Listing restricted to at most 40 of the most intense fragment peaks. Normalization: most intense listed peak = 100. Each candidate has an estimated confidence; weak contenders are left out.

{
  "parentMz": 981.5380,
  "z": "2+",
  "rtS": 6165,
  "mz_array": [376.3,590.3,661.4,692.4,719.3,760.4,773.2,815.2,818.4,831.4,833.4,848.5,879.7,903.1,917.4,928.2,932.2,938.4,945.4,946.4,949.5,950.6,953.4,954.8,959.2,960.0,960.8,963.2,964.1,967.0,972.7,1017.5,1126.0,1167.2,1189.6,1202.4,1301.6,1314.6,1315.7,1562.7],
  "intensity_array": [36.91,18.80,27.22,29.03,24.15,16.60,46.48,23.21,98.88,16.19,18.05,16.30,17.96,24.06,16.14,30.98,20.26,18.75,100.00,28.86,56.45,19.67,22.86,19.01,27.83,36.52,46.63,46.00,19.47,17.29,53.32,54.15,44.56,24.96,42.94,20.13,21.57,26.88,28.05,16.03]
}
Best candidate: (+229.16)-AVGNSDGDWAVATLK(+229.16)
Reliability: confident, 99%
Chemical formula: C81[13C]8H142N20[15N]2O27; Monoisotopic mass: 1961.0624 Da; Backbone bonds with an ion: 8 of 14; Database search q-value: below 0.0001; Protein's organism: Mus musculus; Neutral mass: 1961.061 Da; Order not fixed by the main ion series: A1-V2, G3-D6, G7-D8, T13-L14
Assignments:
- 376.3: y1
- 590.3: y3
- 661.4: y4
- 760.4: y5
- 831.4: y6
- 1017.5: y7
- 1189.6: y9
- 1562.7: y13
- 773.2: b6
- 945.4: b8
- 1202.4: b10
- 1301.6: b11
- 917.4: a8
- 972.7: precursor-H2O++
- 946.4: b8 isotope

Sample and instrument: The origin of the sample is Mus musculus. Experimental condition: strain: C57BL/6J background; material: hippocampus; time: postnatal day 20; extract: total proteome (phospho-enrichment flow-through), high-pH reversed-phase fraction; tmt mix: 5 control and 5 Ndr1/2 double knockout hippocampi; fraction: high-pH fraction 4. The enzyme used for digestion was trypsin. Instrument: Orbitrap Eclipse (fragmentation by CID). Fragment m/z values are accurate only to about 0.5.